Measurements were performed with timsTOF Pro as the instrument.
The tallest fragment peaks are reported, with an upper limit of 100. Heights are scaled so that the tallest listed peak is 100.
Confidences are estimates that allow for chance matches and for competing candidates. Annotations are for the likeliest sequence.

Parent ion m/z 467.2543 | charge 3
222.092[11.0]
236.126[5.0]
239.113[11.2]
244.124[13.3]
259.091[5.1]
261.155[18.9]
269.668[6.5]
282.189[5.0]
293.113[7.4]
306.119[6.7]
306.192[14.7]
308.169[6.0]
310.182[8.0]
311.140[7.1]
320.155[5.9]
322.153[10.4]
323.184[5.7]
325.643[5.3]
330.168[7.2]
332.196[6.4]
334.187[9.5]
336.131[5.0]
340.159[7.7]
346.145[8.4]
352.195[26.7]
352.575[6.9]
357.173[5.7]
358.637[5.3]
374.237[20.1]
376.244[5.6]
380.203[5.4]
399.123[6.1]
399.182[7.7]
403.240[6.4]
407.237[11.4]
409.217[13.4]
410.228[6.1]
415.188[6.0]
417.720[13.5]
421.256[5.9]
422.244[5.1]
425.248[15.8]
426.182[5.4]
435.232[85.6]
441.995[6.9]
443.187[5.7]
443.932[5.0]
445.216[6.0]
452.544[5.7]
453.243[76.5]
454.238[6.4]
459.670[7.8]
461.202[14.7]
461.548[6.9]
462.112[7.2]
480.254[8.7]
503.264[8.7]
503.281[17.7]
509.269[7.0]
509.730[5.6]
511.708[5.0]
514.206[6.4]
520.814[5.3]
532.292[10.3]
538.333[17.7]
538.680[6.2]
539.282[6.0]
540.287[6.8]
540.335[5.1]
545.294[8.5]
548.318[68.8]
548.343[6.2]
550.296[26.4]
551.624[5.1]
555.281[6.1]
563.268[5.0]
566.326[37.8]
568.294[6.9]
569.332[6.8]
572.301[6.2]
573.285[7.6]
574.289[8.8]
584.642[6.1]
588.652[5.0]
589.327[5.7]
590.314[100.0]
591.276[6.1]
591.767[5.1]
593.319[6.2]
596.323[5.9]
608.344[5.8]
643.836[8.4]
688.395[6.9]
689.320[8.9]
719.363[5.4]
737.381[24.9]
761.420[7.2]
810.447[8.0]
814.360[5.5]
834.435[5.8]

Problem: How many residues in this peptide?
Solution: 12 residues in total.

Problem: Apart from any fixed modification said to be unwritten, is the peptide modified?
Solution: No, nothing to report.

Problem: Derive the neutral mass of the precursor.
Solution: Mass (neutral) 1398.741 Da, computed as (m/z − 1.00728) × 3.

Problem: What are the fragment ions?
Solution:
261.155 → y(2) +NK
374.237 → y(3) +I
503.281 → y(4) +E
590.314 → y(5) +S
737.381 → y(6) +F
834.435 → y(7) +P
417.720 → y(7)²⁺
593.319 → y(10)²⁺ +HTI
643.836 → y(11)²⁺ +T
352.195 → b(3) +ITH
453.243 → b(4) +T
566.326 → b(5) +I
332.196 → b(6)²⁺ +P
810.447 → b(7) +F
572.301 → y(5)-H2O
573.285 → y(5)-NH3
719.363 → y(6)-H2O
334.187 → b(3)-H2O
435.232 → b(4)-H2O
548.318 → b(5)-H2O
323.184 → b(6)-H2O²⁺
425.248 → a(4)
538.333 → a(5)
239.113 → int(TH)
322.153 → int(THT-H2O)
340.159 → int(THT)
357.173 → int(EIN)
461.202 → int(PFSE)
574.289 → int(PFSEI)

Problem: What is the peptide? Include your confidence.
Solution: ITHTIPFSEINK
Estimated confidence: firm, 99%

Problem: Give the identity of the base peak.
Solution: The identity of the m/z 590.314 peak is y(5): the last 5 residues (SEINK), charge 1+.

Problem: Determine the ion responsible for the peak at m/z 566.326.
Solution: mz=566.326; ion=b(5); description=the first 5 residues (ITHTI), charge 1+

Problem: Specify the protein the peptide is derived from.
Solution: Alcohol dehydrogenase 1 (LOC101488883, A0A1S2YBZ6, Cicer arietinum), residues 350 to 361; the same sequence is also encoded elsewhere (other genes: 3).